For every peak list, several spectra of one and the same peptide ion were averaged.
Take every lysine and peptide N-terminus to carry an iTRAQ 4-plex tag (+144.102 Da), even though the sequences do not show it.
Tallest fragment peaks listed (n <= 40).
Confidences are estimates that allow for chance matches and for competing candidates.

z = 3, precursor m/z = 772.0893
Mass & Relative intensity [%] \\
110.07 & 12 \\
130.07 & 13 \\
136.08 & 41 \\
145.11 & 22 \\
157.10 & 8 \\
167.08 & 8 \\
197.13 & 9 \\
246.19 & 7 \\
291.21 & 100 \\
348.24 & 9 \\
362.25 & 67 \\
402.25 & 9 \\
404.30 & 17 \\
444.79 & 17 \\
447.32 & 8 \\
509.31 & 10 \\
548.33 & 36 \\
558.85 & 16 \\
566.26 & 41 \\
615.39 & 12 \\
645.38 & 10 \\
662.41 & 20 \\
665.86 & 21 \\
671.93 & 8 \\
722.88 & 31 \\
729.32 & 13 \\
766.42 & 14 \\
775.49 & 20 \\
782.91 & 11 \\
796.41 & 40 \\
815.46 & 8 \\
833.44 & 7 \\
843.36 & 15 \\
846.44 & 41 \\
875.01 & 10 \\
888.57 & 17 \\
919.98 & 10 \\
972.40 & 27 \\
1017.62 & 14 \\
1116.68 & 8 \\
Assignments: immonium Y (136.08), tag ion (145.11), y1 (291.21), y6++ (444.79), y2 (447.32), y7++ (509.31), y8++ (558.85), b3 (566.26), y9++ (615.39), y4-NH3 (645.38), y4 (662.41), y10++ (671.93), b4 (729.32), precursor-NH3+++ (766.42), y5 (775.49), b5 (843.36), y13++ (875.01), y6 (888.57), b6 (972.40), y7 (1017.62), y8 (1116.68)
Possible peptides:
1) EYEYNELLVELLTNRK 99%
Modified residues: only the fixed ones
Backbone bonds with an ion: 12 of 15
Order not fixed by the main ion series: E1-E3, T13-N14

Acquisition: The sample was taken from Plasmodium falciparum. Spectra were acquired by HCD fragmentation.